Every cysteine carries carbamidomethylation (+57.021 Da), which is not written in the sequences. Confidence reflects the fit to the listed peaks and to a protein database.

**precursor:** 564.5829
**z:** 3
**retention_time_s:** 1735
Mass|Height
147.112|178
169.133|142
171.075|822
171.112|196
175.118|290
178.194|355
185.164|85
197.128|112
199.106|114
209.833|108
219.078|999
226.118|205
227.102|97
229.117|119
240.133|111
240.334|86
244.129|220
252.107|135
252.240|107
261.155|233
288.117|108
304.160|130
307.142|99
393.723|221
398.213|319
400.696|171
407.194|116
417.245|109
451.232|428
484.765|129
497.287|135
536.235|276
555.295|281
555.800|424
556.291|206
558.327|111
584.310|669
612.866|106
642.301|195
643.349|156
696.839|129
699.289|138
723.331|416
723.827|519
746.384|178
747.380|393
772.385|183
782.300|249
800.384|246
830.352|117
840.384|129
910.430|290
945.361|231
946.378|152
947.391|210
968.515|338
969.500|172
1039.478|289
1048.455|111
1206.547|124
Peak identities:
147.112  y1 +K
261.155  y2 +N
398.213  y3 +H
497.287  y4 +V
584.310  y5 +S
747.380  y6 +Y
910.430  y7 +Y
1039.478  y8 +E
723.331  y11 2+ +YDK
782.300  b6
945.361  b7 +Y
244.129  y2-NH3
219.078  a2
407.194  internal YDK
536.235  internal YDKE
723.827  y11 2+ isotope
Sequence: DMYDKEYYSVHNK
Conf.: 99%
PTMs: none; Calculated mass: 1690.7297 Da; Explained intensity: 40%; Bonds covered: 9 of 12; From protein: Hepatocyte growth factor receptor (MET, P08581)

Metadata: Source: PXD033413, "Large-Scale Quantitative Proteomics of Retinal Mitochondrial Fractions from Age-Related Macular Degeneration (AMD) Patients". This sample is of Homo sapiens origin. The sample: material: retinal pigment epithelium, organelle-enriched fraction; clinical group: no AMD (Minnesota Grading System stage 1). Protease: trypsin. Acquisition was done on Orbitrap Fusion Lumos.